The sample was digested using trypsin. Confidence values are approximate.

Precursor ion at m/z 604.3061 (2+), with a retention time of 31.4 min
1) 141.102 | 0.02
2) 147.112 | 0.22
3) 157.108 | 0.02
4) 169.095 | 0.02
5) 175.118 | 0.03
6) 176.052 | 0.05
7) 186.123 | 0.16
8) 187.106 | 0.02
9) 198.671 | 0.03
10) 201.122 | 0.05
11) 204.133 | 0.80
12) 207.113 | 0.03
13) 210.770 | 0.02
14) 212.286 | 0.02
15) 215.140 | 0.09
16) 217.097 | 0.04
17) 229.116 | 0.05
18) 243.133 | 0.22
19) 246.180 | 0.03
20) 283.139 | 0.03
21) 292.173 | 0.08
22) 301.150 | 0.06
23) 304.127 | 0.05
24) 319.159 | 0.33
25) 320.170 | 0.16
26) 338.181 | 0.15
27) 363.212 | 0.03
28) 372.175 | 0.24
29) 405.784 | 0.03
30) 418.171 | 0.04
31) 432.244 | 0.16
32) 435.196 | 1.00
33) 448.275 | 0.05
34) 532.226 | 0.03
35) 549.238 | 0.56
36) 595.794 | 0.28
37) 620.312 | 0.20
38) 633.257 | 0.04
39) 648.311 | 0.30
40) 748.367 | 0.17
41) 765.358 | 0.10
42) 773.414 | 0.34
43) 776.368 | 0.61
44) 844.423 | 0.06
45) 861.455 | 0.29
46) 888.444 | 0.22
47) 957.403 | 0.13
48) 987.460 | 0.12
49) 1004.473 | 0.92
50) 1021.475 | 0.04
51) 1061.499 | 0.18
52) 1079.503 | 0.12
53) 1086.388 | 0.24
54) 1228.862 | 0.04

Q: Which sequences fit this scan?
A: RYN[Deamidated]NVQLDGK (very high, 99%)

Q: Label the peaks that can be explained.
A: [(147.112, "y1"), (186.123, "y2-H2O"), (187.106, "y2-NH3"), (201.122, "LD-CO internal"), (204.133, "y2"), (229.116, "LD internal"), (292.173, "a2"), (301.150, "y3-H2O"), (319.159, "y3"), (320.170, "b2"), (418.171, "b3-NH3"), (432.244, "y4"), (435.196, "b3"), (549.238, "b4"), (595.794, "prec-NH3^2"), (620.312, "a5"), (648.311, "b5"), (748.367, "a6"), (773.414, "y7"), (776.368, "b6"), (888.444, "y8"), (987.460, "b8-NH3"), (1004.473, "b8"), (1061.499, "b9")]

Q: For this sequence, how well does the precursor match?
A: Compared with the calculated m/z (604.3069), the error amounts to -1.4 ppm.